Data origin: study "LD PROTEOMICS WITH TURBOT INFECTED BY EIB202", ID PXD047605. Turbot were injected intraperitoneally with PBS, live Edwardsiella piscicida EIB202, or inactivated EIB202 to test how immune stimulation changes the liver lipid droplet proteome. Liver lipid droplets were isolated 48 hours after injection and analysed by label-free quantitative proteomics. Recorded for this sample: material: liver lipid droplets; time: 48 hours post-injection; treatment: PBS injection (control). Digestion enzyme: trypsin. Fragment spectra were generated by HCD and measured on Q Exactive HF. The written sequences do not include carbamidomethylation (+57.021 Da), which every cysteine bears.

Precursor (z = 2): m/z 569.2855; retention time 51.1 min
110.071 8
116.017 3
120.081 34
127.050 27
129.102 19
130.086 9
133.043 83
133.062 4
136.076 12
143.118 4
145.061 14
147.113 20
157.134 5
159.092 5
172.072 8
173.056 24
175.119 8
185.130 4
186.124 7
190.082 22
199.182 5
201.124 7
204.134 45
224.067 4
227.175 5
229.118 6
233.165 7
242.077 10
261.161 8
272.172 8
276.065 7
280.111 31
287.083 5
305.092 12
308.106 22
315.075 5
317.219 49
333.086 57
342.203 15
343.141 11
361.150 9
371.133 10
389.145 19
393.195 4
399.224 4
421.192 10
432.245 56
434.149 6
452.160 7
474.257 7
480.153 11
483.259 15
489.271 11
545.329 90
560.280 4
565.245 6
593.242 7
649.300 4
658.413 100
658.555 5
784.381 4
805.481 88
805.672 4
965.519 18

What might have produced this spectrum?
GDCFIIDLGK, 0.99

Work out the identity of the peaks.
658.413	y(6)
545.329	y(5)
805.481	y(7)
133.043	Imm-C(cam)
333.086	b(3)
432.245	y(4)
317.219	y(3)
204.134	y(2)
120.081	Imm-F
280.111	internal-CF-28
173.056	b(2)
308.106	internal-CF
147.113	y(1)
129.102	y(1)-18
965.519	y(8)
483.259	y(8)(2+)
342.203	internal-IID
145.061	a(2)
305.092	a(3)
489.271	internal-FIID
480.153	b(4)
421.192	internal-CFI
130.086	y(1)-17
261.161	internal-FI
474.257	y(8)-18(2+)
233.165	internal-FI-28
593.242	b(5)
201.124	internal-ID-28
186.124	y(2)-18
452.160	a(4)
276.065	internal-DC
229.118	internal-ID
565.245	a(5)
315.075	b(3)-18
227.175	internal-II
199.182	internal-II-28
560.280	parent-18(2+)
399.224	internal-IDLG

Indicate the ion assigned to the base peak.
m/z 658.413 is y(6): the last 6 residues (IIDLGK), charge 1+.

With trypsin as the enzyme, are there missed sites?
No missed cleavages.

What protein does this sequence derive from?
PHD-type domain-containing protein (F2P81_000784, A0A6A4TXC0), residues 2066 to 2075 (shared; other genes: 2).